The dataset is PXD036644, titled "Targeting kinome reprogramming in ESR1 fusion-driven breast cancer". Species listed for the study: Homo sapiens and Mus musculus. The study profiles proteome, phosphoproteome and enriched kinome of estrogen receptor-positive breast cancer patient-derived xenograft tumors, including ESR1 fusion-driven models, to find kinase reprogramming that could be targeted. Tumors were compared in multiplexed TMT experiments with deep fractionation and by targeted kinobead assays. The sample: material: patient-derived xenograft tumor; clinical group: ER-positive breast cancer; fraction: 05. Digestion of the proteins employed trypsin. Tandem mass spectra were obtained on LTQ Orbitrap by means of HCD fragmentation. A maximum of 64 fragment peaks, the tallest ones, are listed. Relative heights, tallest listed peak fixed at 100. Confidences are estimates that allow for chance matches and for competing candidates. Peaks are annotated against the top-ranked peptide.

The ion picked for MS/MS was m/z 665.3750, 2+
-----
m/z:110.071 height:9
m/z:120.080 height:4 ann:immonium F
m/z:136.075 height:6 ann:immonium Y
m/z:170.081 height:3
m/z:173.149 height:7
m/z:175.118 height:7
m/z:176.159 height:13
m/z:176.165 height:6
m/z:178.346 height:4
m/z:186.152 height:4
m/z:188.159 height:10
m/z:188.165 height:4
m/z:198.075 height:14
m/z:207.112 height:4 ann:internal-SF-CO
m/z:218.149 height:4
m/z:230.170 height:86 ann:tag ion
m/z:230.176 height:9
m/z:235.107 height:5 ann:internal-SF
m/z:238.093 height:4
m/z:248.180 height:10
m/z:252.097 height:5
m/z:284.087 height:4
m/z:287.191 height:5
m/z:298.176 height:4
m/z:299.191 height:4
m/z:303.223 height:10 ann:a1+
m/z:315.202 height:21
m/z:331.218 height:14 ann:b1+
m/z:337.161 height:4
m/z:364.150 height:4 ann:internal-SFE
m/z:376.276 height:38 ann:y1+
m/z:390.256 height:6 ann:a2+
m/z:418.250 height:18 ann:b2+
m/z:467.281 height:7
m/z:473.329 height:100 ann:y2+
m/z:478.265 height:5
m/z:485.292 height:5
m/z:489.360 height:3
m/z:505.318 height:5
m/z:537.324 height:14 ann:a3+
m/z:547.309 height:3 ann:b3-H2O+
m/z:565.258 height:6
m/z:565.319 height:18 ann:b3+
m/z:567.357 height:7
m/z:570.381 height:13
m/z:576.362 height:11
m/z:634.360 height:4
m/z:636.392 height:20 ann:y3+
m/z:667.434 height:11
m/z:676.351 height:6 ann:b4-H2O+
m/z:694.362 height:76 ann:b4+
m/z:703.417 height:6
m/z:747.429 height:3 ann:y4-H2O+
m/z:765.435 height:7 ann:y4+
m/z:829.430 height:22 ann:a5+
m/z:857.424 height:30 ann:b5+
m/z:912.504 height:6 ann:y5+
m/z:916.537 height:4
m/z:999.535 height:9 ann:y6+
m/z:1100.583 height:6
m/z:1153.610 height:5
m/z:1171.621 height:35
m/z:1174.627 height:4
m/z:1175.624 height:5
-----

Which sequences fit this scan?
(tmt)-TSFEYPK(tmt)
Confidence in the match: 99%

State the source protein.
Beta-2-glycoprotein 1 (Apoh, Q01339, Mus musculus), residues 98 to 104; the same sequence is also encoded elsewhere (other genes: 1).

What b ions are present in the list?
b1, b2, b3, b4 and b5.

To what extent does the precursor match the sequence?
By calculation the m/z is 665.3764, which means an error of -2.1 ppm.